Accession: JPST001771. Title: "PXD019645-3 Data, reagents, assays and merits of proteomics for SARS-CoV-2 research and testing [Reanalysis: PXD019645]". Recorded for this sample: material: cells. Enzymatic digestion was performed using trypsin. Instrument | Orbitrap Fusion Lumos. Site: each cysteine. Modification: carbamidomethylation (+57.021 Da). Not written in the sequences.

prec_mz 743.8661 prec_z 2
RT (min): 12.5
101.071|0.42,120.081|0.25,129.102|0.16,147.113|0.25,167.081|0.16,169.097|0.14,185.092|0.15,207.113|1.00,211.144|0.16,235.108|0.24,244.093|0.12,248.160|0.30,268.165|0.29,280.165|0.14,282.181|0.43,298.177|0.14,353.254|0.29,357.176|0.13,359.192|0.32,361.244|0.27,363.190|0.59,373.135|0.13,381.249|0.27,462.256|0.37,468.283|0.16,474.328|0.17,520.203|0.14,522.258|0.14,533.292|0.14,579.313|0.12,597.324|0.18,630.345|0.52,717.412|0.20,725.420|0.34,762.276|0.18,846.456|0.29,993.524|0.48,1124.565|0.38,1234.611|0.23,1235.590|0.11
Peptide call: SFQMFENEIITK, probability 0.99
Mods: none
Molecular formula: C67H103N15O21S
Theoretical neutral mass: 1485.7174 Da
Precursor error: +0.2 ppm
Backbone bonds with an ion: 9 of 11
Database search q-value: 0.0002
Measured neutral mass: 1485.718 Da
Annotation: y1 147.113, y2 248.160, y3 361.244, y4 474.328, y6 717.412, y7 846.456, y8 993.524, y9 1124.565, b2 235.108, y1-H2O 129.102, y10-H2O 1234.611, y10-NH3 1235.590, a2 207.113, int. NEI 357.176, int. ENE 373.135, int. FENE 520.203, immonium Q 101.071, immonium F 120.081